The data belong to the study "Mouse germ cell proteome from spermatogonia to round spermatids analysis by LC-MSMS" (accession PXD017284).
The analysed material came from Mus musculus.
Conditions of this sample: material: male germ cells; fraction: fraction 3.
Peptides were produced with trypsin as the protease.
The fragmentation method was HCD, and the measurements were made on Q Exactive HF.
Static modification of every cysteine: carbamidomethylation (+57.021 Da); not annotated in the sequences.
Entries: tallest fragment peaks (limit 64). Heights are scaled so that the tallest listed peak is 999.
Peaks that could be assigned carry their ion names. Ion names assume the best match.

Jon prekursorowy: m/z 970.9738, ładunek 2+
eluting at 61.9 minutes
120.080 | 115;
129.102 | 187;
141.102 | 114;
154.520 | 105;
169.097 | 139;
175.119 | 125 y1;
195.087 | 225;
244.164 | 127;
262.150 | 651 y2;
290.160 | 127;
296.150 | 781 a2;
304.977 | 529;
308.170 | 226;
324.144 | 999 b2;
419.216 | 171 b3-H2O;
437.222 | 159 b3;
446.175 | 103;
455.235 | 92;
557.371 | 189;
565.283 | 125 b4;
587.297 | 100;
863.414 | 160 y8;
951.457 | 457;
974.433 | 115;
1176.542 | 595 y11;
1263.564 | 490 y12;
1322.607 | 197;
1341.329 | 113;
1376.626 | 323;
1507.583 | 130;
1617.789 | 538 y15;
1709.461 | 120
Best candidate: HWLQLSPTDASNLTDSR (confidence 0.99)
Modifications: none
Theoretical neutral mass: 1939.9388 Da
Share of listed intensity explained: 56%
Backbone bonds with an ion: 8 of 16
Source protein: Ral GTPase-activating protein subunit alpha-2 (Ralgapa2, A3KGS3)
Position in protein: 888-904
Organism: Mus musculus